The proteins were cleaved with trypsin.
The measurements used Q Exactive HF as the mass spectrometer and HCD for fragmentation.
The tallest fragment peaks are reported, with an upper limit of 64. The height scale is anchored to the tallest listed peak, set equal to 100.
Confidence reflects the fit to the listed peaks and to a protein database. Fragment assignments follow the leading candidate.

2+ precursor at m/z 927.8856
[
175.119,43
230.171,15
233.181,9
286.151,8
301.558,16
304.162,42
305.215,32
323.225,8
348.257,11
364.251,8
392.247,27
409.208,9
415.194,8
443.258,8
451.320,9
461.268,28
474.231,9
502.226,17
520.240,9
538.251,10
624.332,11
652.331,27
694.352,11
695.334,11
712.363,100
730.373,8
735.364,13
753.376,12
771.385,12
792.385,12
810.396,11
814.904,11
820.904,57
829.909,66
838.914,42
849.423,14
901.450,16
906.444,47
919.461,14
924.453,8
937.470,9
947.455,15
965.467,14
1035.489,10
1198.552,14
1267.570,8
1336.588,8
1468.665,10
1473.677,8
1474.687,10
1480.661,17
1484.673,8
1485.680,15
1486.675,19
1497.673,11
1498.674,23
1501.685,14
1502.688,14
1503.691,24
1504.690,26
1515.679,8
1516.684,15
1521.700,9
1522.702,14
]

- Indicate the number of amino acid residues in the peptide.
  Number of residues: 12.

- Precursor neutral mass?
  Neutral mass = 2 × (m/z − 1.00728) = 1853.757 Da.

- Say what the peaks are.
  y1 175.119, y2 304.162, b1 392.247, y2-H2O 286.151, y3-H2O 415.194, y4-H3PO4 502.226, y6-H3PO4 712.363, y7-H3PO4 849.423, y8-H3PO4 906.444, y9-H3PO4 1035.489, y10-H3PO4 1198.552, b2-H3PO4 461.268, b3-H3PO4 624.332, b4-H3PO4 753.376, b5-H3PO4 810.396, b6-H3PO4 947.455, b6-H3PO4^2+ 474.231, a1 364.251, intact tag 305.215

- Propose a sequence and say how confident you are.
  1. [+304.2071]-SS[+79.9663]YEGHPLS[+79.9663]EER [98%]

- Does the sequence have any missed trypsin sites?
  No missed sites.

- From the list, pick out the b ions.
  b1.

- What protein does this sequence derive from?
  Secretogranin-1 (Chgb, P16014), residues 300 to 311.

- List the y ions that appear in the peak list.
  y1 and y2.